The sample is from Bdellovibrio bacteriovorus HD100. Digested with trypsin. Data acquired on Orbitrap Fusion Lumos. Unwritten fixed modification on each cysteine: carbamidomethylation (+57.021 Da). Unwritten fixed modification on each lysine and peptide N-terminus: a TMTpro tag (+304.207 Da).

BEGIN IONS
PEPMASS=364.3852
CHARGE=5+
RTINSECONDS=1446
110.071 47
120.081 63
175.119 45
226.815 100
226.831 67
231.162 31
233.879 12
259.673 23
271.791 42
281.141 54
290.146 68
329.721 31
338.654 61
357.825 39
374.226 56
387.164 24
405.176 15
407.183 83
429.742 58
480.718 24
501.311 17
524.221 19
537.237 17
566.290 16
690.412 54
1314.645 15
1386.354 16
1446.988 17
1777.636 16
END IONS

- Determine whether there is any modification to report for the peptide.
  No, none to report.

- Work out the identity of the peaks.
  175.119: y(1)+; 290.146: y(2)+; 405.176: y(3)+; 281.141: y(4)++; 338.654: y(5)++; 407.183: y(6)++; 271.791: y(6)+++; 480.718: y(7)++; 231.162: b(1)++; 259.673: b(2)++; 429.742: b(5)++; 387.164: y(3)-H2O+; 501.311: b(2)-NH3+; 524.221: int. HDRD; 110.071: imm H; 120.081: imm F

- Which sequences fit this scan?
  RGPDQFHDRDDR
Certainty: 99%

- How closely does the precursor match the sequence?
  The error is +0.4 ppm, given a calculated m/z of 364.3851.

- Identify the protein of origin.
  Bdellovibrio beta-sandwich domain-containing protein (Bd2715, Q6MJQ4), residues 75 to 86.